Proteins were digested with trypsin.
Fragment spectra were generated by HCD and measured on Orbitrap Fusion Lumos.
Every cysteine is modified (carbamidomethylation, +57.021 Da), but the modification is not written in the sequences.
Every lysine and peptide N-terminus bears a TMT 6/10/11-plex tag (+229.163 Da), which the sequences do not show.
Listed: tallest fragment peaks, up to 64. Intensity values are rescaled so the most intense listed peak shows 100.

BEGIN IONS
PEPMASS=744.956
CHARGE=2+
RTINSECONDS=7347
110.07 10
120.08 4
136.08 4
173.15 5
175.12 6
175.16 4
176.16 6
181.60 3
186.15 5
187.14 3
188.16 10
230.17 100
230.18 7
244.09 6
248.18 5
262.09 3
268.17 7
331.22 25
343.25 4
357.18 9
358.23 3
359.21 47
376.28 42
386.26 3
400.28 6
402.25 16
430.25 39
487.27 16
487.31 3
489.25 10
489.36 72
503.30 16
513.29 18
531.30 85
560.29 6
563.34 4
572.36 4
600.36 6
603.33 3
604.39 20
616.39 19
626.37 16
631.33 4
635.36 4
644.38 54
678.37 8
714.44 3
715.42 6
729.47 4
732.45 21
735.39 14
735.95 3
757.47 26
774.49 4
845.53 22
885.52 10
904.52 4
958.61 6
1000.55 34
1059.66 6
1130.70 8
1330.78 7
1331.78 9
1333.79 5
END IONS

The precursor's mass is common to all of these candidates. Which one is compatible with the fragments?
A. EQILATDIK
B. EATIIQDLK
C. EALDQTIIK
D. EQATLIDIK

Candidate B. Matched b and y ions per candidate: 9 for A, 15 for B, 7 for C and 8 for D.

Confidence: 0.99
Fragment ions:
376.28  y1
489.36  y2
604.39  y3
732.45  y4
845.53  y5
958.61  y6
1059.66  y7
1130.70  y8
359.21  b1
430.25  b2
531.30  b3
644.38  b4
757.47  b5
885.52  b6
1000.55  b7
714.44  y4-H2O
715.42  y4-NH3
513.29  b3-H2O
626.37  b4-H2O
331.22  a1
402.25  a2
503.30  a3
616.39  a4
729.47  a5
735.95  parent-H2O++
244.09  internal-QD
357.18  internal-IQD
230.17  whole tag